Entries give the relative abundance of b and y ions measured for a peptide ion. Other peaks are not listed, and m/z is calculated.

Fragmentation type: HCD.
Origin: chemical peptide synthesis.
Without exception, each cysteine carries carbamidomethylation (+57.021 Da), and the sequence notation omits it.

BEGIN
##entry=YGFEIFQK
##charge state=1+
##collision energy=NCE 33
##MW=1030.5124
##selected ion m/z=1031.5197
m/z (Th)|RelativeIntensity|ion
147.113|140|y(1)
221.092|110|b(2)
275.171|220|y(2)
368.160|420|b(3)
422.240|999|y(3)
497.203|989|b(4)
535.324|360|y(4)
610.287|310|b(5)
664.366|110|y(5)
757.356|120|b(6)
868.456|70|y(7)
885.414|70|b(7)
END

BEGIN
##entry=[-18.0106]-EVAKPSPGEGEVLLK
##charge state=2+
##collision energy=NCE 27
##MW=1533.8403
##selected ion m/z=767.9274
m/z (Th)|RelativeIntensity|ion
147.113|150|y(1)
260.197|180|y(2)
282.145|20|b(3)
373.281|80|y(3)
410.240|110|b(4)
471.269|40|y(9) 2+
472.349|60|y(4)
507.293|50|b(5)
532.256|40|b(11) 2+
563.311|60|y(11) 2+
581.791|60|b(12) 2+
594.325|120|b(6)
627.359|130|y(12) 2+
638.333|20|b(13) 2+
658.413|50|y(6)
662.877|40|y(13) 2+
844.477|20|y(8)
877.441|30|b(9)
934.463|10|b(10)
941.530|260|y(9)
1028.562|70|y(10)
1063.505|110|b(11)
1125.615|999|y(11)
1162.574|160|b(12)
1275.658|140|b(13)
1388.742|60|b(14)
END

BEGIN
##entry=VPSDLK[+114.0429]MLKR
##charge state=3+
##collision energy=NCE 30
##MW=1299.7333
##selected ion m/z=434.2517
m/z (Th)|RelativeIntensity|ion
175.119|157|y(1)
197.128|34|b(2)
303.214|101|y(2)
395.242|45|y(5) 2+
416.298|101|y(3)
451.784|224|y(6) 2+
509.297|168|y(7) 2+
547.338|247|y(4)
552.813|954|y(8) 2+
601.340|999|y(9) 2+
789.476|146|y(5)
902.560|67|y(6)
1017.587|56|y(7)
1104.619|101|y(8)
END

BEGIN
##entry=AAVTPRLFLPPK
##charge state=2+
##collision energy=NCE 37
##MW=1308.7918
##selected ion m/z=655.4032
m/z (Th)|RelativeIntensity|ion
143.081|90|b(2)
147.113|120|y(1)
242.150|80|b(3)
244.166|669|y(2)
341.218|999|y(3)
343.198|30|b(4)
428.756|20|b(8) 2+
454.302|20|y(4)
484.308|20|y(8) 2+
534.832|10|y(9) 2+
584.366|20|y(10) 2+
596.352|60|b(6)
709.436|80|b(7)
856.504|440|b(8)
870.556|30|y(7)
967.609|140|y(8)
969.588|989|b(9)
1066.641|10|b(10)
1068.656|80|y(9)
1167.725|40|y(10)
1238.762|10|y(11)
END

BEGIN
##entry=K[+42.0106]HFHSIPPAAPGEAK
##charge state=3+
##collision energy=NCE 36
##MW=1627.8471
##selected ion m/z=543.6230
m/z (Th)|RelativeIntensity|ion
147.113|150|y(1)
218.150|290|y(2)
251.137|60|y(5) 2+
296.653|210|b(4) 2+
308.172|410|b(2)
340.169|330|b(5) 2+
370.701|659|y(8) 2+
396.711|60|b(6) 2+
404.214|20|y(4)
419.227|989|y(9) 2+
445.238|30|b(7) 2+
455.240|330|b(3)
501.267|999|y(5)
572.304|350|y(6)
592.299|330|b(4)
643.341|300|y(7)
679.331|390|b(5)
740.394|929|y(8)
792.415|260|b(6)
837.446|539|y(9)
END

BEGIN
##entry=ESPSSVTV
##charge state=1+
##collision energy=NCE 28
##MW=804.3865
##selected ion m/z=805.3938
m/z (Th)|RelativeIntensity|ion
217.082|30|b(2)
219.134|120|y(2)
314.135|20|b(3)
318.202|20|y(3)
401.167|100|b(4)
405.234|30|y(4)
488.199|130|b(5)
587.267|400|b(6)
589.319|999|y(6)
676.351|20|y(7)
688.315|160|b(7)
END

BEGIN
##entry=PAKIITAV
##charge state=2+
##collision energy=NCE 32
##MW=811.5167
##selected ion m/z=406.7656
m/z (Th)|RelativeIntensity|ion
118.086|999|y(1)
169.097|130|b(2)
189.123|509|y(2)
290.171|40|y(3)
297.192|220|b(3)
312.708|100|b(6) 2+
348.226|30|b(7) 2+
410.276|380|b(4)
523.360|230|b(5)
624.408|470|b(6)
644.434|70|y(6)
695.445|280|b(7)
END

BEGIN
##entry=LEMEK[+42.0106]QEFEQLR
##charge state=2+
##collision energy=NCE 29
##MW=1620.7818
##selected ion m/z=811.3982
m/z (Th)|RelativeIntensity|ion
175.119|200|y(1)
243.134|709|b(2)
288.203|170|y(2)
374.174|110|b(3)
416.262|270|y(3)
503.217|100|b(4)
539.250|30|b(8) 2+
545.304|290|y(4)
560.293|180|y(8) 2+
624.815|20|y(9) 2+
673.323|80|b(5)
690.335|220|y(10) 2+
692.373|519|y(5)
801.381|50|b(6)
821.415|679|y(6)
930.424|40|b(7)
949.474|999|y(7)
1077.492|10|b(8)
1119.579|659|y(8)
1206.535|20|b(9)
1248.622|420|y(9)
1379.662|390|y(10)
1508.705|30|y(11)
END

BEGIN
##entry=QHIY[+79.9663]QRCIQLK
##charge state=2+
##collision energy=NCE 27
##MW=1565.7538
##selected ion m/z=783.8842
m/z (Th)|RelativeIntensity|ion
147.113|210|y(1)
260.197|370|y(2)
266.125|569|b(2)
379.209|350|b(3)
388.255|410|y(3)
590.260|260|b(8) 2+
594.783|240|y(8) 2+
651.325|519|y(9) 2+
654.289|310|b(9) 2+
661.370|190|y(5)
710.831|939|b(10) 2+
719.855|659|y(10) 2+
817.471|300|y(6)
945.530|350|y(7)
1188.559|999|y(8)
1301.644|789|y(9)
END

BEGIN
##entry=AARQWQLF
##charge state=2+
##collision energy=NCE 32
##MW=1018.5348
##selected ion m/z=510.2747
m/z (Th)|RelativeIntensity|ion
166.086|500|y(1)
279.170|230|y(2)
299.183|60|b(3)
307.164|140|b(5) 2+
371.193|40|b(6) 2+
427.241|789|b(4)
427.735|40|b(7) 2+
613.320|370|b(5)
741.379|999|b(6)
854.463|180|b(7)
END

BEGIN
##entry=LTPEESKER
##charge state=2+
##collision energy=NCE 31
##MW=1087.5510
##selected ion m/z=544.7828
m/z (Th)|RelativeIntensity|ion
175.119|20|y(1)
215.139|90|b(2)
437.717|999|y(7) 2+
488.241|100|y(8) 2+
519.289|20|y(4)
648.331|60|y(5)
777.374|40|y(6)
874.427|280|y(7)
END